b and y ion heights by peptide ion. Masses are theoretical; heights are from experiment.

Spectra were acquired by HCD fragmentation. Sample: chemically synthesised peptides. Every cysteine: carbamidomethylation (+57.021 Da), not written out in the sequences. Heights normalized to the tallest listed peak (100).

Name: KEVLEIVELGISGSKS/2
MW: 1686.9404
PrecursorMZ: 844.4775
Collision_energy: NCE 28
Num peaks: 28
234.145 28 y2
258.145 28 b2
321.177 15 y3
357.213 56 b3
378.198 21 y4
465.230 75 y5
470.297 48 b4
555.824 7 b10++
578.314 16 y6
599.340 67 b5
635.336 76 y7
712.424 76 b6
748.420 49 y8
791.956 12 b15++
811.492 53 b7
877.463 68 y9
940.535 35 b8
976.531 100 y10
1053.619 41 b9
1089.615 80 y11
1110.641 32 b10
1218.658 67 y12
1223.725 21 b11
1310.757 7 b12
1331.742 43 y13
1430.810 31 y14
1454.810 8 b14
1559.853 7 y15

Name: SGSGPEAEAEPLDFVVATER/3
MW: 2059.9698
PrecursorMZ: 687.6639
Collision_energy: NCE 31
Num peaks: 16
175.119 16 y1
304.162 6 y2
405.209 19 y3
476.246 51 y4
573.811 13 y10++
575.315 100 y5
586.247 7 b7
674.383 38 y6
715.289 6 b8
786.326 7 b9
821.452 30 y7
915.369 32 b10
936.479 45 y8
1049.563 8 y9
1146.615 14 y10
1240.533 14 b13

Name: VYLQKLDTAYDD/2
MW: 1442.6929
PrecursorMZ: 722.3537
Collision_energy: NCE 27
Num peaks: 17
134.045 16 y1
249.072 76 y2
263.139 100 b2
376.223 19 b3
412.135 33 y3
481.271 4 b8++
504.282 9 b4
584.220 6 y5
591.288 9 y10++
745.461 9 b6
860.488 13 b7
940.426 18 y8
961.535 9 b8
1032.572 45 b9
1068.484 17 y9
1181.568 39 y10
1195.636 13 b10

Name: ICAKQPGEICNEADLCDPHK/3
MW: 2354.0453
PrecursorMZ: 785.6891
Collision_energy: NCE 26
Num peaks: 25
147.113 31 y1
274.122 50 b2
345.159 10 b3
381.224 96 y3
442.718 59 b8++
473.254 44 b4
599.761 11 y10++
601.313 68 b5
636.297 12 b11++
656.282 28 y5
679.777 30 y11++
700.818 44 b12++
736.319 27 y12++
769.366 45 y6
793.851 14 b14++
877.877 68 y15++
884.429 100 b8
955.430 100 y8
997.514 37 b9
1005.954 12 y17++
1041.473 67 y18++
1084.473 15 y9
1121.488 11 y19++
1198.516 44 y10
1358.546 17 y11

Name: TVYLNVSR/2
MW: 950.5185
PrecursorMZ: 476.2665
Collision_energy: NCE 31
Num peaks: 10
175.119 4 y1
201.123 21 b2
262.151 3 y2
361.219 3 y3
364.187 3 b3
376.208 1 y6++
475.262 25 y4
588.346 24 y5
751.410 100 y6
850.478 2 y7